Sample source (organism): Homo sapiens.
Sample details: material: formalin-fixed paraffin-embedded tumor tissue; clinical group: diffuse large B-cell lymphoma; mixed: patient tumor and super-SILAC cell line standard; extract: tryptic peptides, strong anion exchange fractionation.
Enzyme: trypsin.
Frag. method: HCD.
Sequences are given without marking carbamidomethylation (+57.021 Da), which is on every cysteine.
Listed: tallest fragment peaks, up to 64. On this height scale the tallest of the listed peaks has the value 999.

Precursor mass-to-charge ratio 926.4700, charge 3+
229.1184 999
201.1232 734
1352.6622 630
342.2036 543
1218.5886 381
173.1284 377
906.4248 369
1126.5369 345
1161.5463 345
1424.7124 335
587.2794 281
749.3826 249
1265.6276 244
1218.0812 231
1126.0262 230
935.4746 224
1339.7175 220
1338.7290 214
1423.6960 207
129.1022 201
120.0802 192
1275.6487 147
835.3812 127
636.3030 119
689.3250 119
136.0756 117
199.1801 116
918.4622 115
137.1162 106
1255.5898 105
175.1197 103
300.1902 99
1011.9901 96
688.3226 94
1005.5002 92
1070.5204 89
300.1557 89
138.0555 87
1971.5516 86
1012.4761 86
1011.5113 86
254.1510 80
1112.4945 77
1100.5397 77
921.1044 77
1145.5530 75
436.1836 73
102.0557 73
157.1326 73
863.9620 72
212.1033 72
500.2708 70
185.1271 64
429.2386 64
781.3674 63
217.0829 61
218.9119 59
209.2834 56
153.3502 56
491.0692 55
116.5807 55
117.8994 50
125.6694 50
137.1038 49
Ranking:
  VEIIANDQGNRITPSYVAFTPEGER as its M+1 isotope, 85%
Source protein: Endoplasmic reticulum chaperone BiP (HSPA5, P11021); Position in protein: 50-74; Order taken from the database: V1-E2, N6-D7, Q8-T13, S15-Y16, P21-E24
Labelled peaks:
* 102.0557 = imm. E
* 120.0802 = imm. F
* 136.0756 = imm. Y
* 157.1326 = internal IA-CO
* 175.1197 = y1
* 185.1271 = internal IA
* 201.1232 = a2
* 229.1184 = b2
* 342.2036 = b3
* 587.2794 = y5
* 688.3226 = y6
* 689.3250 = y6 isotope
* 835.3812 = y7
* 906.4248 = y8
* 1005.5002 = y9
* 1011.5113 = y18^2
* 1126.0262 = y20^2
* 1126.5369 = y20^2 isotope
* 1161.5463 = y21^2
* 1218.0812 = y22^2
* 1218.5886 = y22^2 isotope
* 1255.5898 = y11
* 1265.6276 = y23-H2O^2
* 1352.6622 = y12
Probably mixed in: SLVEASSSGVSVLSLCEK, charge 2, m/z 926.48; its peaks: b3 300.1902, y3 436.1836, b5 500.2708, y5 636.3030, y6 749.3826